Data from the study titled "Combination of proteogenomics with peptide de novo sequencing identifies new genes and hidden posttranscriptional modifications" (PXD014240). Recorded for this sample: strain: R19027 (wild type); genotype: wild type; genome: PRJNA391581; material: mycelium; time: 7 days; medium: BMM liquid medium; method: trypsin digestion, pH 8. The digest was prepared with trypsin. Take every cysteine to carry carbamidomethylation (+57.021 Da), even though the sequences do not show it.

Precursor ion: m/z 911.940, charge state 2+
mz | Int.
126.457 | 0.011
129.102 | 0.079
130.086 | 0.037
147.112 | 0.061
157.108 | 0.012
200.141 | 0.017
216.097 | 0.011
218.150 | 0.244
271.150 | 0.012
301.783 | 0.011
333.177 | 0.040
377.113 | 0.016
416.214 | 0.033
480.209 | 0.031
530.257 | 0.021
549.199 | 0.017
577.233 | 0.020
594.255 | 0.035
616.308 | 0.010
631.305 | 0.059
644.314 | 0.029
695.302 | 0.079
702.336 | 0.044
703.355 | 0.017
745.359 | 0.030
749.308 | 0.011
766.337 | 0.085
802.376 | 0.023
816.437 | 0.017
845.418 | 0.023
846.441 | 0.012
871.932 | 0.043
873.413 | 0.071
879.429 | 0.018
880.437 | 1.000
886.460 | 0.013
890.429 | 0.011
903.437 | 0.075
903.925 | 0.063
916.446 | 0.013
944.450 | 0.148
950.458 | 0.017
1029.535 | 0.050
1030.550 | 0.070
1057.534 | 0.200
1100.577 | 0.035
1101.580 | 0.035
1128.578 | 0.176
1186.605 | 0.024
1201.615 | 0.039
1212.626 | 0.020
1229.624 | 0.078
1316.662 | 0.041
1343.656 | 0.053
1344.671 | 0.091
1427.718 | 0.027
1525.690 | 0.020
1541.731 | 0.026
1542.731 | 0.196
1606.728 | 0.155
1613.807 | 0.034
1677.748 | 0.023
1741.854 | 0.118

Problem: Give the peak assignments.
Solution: y1 147.112 | y2 218.150 | y3 333.177 | y4 480.209 | y5 594.255 | y6 695.302 | y7 766.337 | y8 879.429 | y9 950.458 | b2 271.150 | b7 644.314 | b8 745.359 | b9 802.376 | b10 873.413 | b11 944.450 | b12 1057.534 | b13 1128.578 | b14 1229.624 | b15 1343.656 | y1-H2O 129.102 | y1-NH3 130.086 | y2-H2O 200.141 | y4-CH4SO 416.214 | y5-CH4SO 530.257 | y5-NH3 577.233 | y6-CH4SO 631.305 | y7-CH4SO 702.336 | y7-NH3 749.308 | y9-CH4SO 886.460 | y13-CH4SO 1186.605 | b17-CH4SO 1541.731 | a10 845.418 | a12 1029.535 | a13 1100.577 | precursor-NH3++ 903.437 | int(ASG) 216.097 | int(NM[Oxidation]D) 377.113 | a13 iso1 1101.580

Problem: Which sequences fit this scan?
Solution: RNASGSATGAALATNM[Oxidation]DAK (near certain)

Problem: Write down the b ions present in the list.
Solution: b2, b7, b8, b9, b10, b11, b12, b13, b14 and b15.

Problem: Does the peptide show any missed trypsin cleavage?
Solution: 1: after R1.

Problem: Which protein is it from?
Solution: NADH-cytochrome b5 reductase (SMACR_03076, A0A8S8ZR34), residues 48 to 66.